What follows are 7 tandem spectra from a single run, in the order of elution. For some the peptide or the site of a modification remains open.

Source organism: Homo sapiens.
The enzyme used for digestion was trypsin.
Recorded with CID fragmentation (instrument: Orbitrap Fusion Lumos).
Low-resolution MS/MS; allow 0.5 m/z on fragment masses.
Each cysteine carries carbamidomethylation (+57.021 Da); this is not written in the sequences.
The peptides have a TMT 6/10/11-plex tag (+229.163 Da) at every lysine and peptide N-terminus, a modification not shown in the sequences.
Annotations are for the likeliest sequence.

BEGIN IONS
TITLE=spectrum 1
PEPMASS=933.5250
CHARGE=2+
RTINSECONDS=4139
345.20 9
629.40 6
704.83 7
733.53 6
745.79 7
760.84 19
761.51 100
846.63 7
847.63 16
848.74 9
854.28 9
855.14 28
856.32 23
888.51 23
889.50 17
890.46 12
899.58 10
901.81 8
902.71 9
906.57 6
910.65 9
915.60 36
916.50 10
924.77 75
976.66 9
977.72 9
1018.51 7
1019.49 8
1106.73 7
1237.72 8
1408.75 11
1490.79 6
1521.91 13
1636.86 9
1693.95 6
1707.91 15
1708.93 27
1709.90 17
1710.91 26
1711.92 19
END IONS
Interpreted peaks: 761.51 (y9^2) | 924.77 (p-H2O^2) | 1521.91 (y9) | 1408.75 (y8) | 977.72 (y4) | 345.20 (b1) | 1237.72 (y6) | 704.83 (y8^2) | 1106.73 (y5) | 1018.51 (b7) | 629.40 (b4) | 733.53 (y2) | 1490.79 (b9)
Peptide: DLGNMEEN(+0.98)KK
How sure: strong, 90%
Modified residues: deamidation on N8
Theoretical neutral mass: 1865.0173 Da
Error: +9.7 ppm
Bond coverage: 8 of 9
Neutral mass: 1865.035 Da

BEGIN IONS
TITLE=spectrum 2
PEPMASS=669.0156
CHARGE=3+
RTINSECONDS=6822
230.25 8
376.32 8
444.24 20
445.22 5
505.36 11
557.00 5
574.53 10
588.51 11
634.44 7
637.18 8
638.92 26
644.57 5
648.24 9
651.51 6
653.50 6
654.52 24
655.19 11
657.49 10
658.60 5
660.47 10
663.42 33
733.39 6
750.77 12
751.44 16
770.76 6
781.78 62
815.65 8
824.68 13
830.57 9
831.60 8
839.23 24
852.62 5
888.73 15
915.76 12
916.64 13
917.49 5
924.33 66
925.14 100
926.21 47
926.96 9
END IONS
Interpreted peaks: -
Peptide: none found
Neutral mass: 2004.025 Da

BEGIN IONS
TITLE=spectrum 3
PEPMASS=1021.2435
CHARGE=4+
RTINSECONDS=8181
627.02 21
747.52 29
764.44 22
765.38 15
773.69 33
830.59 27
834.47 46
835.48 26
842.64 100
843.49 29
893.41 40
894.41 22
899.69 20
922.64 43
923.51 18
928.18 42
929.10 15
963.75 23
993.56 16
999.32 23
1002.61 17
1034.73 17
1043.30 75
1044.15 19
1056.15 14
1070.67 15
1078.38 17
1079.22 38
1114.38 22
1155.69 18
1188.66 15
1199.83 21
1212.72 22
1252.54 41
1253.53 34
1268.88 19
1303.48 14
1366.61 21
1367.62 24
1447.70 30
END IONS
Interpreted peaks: 842.64 (y14^2) | 1043.30 (b18^2) | 834.47 (b6) | 922.64 (b16^2) | 928.18 (y16^2) | 1252.54 (y10) | 893.41 (y7) | 1253.53 (y10+i) | 747.52 (b5) | 835.48 (b6+i) | 999.32 (y18^2) | 894.41 (y7+i) | 764.44 (y6) | 1114.38 (b20^2) | 627.02 (y10^2) | 1366.61 (y11) | 1199.83 (b22^2) | 899.69 (y15^2) | 1268.88 (y23^2) | 1002.61 (b8) | 1188.66 (b10)
Peptide: IADAFSPASVDNQLNAQLAAGNPGYNPYVECQDSVR at M+1
How sure: moderate, 70%
Lower-ranked matches: IADAFSPASVDNQLNAQLAAGN(+0.98)PGYNPYVECQDSVR (very weak, 5%)
Neutral mass: 4080.945 Da (M+1 peak)

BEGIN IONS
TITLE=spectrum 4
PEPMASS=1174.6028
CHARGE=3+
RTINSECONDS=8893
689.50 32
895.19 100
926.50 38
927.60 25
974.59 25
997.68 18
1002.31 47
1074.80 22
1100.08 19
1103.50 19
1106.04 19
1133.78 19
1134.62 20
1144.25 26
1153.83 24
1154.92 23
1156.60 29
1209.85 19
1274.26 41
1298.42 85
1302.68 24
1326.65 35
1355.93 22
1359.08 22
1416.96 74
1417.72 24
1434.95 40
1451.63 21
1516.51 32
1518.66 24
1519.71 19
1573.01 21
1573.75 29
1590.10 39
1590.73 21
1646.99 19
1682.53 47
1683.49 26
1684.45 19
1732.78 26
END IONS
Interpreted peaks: 895.19 (y14^2) | 1298.42 (y21^2) | 1416.96 (b23^2) | 1002.31 (y16^2) | 1274.26 (b20^2) | 1434.95 (y24^2) | 1590.10 (y26^2) | 926.50 (b6) | 1516.51 (y25^2) | 689.50 (y4) | 1573.75 (b26^2) | 1732.78 (b13) | 927.60 (b6+i) | 974.59 (y7) | 1302.68 (b21^2) | 1518.66 (b11) | 1355.93 (y22^2) | 1359.08 (b22^2) | 1209.85 (b19^2) | 1519.71 (b11+i) | 1103.50 (y8) | 997.68 (b7)
Peptide: LFYSADAVCFDVDSTVIREEGIDELAK at M+1
How sure: very strong, 99%
Modified residues: only the fixed ones
Theoretical neutral mass: 3519.7849 Da
Bond coverage: 14 of 26
Neutral mass: 3520.787 Da (M+1 peak)

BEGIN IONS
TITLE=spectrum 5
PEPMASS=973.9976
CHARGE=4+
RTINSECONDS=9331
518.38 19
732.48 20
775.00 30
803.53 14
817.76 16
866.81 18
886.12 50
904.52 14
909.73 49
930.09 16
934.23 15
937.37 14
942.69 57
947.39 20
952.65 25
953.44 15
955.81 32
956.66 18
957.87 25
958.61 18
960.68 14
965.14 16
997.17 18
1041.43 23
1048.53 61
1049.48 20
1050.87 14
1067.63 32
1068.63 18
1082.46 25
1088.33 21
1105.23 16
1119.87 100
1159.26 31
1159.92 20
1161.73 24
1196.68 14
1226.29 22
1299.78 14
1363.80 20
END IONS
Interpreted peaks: 1067.63 (y9) | 1161.73 (b15^2) | 1041.43 (b13^2) | 1226.29 (b16^2) | 732.48 (y6) | 1363.80 (b19^2) | 518.38 (y4) | 1068.63 (y9+i) | 1105.23 (b14^2) | 904.52 (y8) | 803.53 (y7) | 1299.78 (b17^2)
Peptide: DFITEICKDDQEQQLEFGAVYTATITEIR at M+1
How sure: strong, 90%
Modified residues: only the fixed ones
Theoretical neutral mass: 3890.9654 Da
Bond coverage: 11 of 28
Neutral mass: 3891.961 Da (M+1 peak)

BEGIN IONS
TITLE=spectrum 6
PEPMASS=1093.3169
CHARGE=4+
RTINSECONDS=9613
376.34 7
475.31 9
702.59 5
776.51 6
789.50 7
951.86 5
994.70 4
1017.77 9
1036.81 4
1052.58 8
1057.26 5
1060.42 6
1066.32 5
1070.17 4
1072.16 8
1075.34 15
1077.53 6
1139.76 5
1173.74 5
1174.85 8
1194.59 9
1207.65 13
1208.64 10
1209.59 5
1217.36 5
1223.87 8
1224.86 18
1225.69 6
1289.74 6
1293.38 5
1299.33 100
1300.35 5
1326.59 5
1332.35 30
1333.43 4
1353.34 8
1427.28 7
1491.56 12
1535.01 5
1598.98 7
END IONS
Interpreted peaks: 1299.33 (b31^3 or y31^3) | 1224.86 (b18^2) | 1075.34 (b15^2) | 1491.56 (b22^2) | 475.31 (y2) | 1017.77 (y7) | 1174.85 (b17^2) | 1353.34 (b20^2) | 376.34 (y1) | 1598.98 (b24^2) | 789.50 (y5) | 702.59 (y4) | 1535.01 (b23^2) | 1139.76 (b16^2) | 1173.74 (y9)
Peptide: ENIEEFAM(+15.99)GPEEAVKEAVEQFESQGVDLSNIVK at M+1
How sure: strong, 95%
Modified residues: oxidation on M8
Theoretical neutral mass: 4368.2291 Da
Bond coverage: 13 of 32
Neutral mass: 4369.238 Da (M+1 peak)

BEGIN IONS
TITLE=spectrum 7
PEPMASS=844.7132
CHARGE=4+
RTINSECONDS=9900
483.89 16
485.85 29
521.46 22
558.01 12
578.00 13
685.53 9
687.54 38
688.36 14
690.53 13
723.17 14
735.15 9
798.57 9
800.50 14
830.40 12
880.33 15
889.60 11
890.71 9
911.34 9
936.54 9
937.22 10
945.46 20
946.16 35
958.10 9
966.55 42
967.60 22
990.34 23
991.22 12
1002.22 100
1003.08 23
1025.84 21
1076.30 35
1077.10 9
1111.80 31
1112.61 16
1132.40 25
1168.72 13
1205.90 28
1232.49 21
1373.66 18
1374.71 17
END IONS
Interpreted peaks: -
Peptide: no confident match
Neutral mass: 3374.824 Da